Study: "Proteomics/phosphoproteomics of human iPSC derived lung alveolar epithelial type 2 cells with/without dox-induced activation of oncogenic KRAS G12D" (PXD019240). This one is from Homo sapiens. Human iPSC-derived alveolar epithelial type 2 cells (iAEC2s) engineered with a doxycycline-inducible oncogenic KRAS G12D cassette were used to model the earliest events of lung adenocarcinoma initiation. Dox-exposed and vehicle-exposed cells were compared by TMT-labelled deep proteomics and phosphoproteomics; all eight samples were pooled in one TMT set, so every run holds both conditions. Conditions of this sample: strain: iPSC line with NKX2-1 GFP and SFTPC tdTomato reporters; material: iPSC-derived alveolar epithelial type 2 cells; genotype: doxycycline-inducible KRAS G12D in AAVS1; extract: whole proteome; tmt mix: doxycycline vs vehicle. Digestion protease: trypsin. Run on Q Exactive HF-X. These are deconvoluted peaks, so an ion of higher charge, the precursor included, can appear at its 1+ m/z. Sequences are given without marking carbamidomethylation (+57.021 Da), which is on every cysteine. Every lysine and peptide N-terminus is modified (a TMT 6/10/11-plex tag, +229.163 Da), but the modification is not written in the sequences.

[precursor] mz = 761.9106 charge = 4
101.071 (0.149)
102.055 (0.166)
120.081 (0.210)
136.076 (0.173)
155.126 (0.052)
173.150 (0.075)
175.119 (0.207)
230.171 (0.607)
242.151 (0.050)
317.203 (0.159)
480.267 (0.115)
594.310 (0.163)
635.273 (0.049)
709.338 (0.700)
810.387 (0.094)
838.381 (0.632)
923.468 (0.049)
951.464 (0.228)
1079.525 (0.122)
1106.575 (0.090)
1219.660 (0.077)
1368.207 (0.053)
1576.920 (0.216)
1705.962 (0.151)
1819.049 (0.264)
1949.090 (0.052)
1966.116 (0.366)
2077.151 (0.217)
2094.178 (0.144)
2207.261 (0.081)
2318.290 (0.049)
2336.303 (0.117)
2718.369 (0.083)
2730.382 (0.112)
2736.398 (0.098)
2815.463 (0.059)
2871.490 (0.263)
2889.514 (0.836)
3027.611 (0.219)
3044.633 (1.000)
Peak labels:
imm Q: 101.071
imm E: 102.055
imm F: 120.081
imm Y: 136.076
y1: 175.119
intact tag: 230.171
internal LQ: 242.151
b1: 317.203
b2: 480.267
b3: 594.310
y4: 635.273
b4: 709.338
a5: 810.387
b5: 838.381
a6: 923.468
b6: 951.464
b7: 1079.525
y6: 1106.575
y7: 1219.660
y8: 1576.920
y9: 1705.962
y10: 1819.049
y11-NH3: 1949.090
y11: 1966.116
y12-NH3: 2077.151
y12: 2094.178
y13: 2207.261
y14-H2O: 2318.290
y14: 2336.303
prec: 3044.633
Sequence: SYNDELQFLEKINKNCWR
Est. probability: 99%
Modifications: only the fixed ones
Chemical formula: C128[13C]12H217N32[15N]3O38S
Explained intensity: 78%
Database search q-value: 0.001
Species: Homo sapiens
Order not shown by the fragments: N13-K14, N15-W17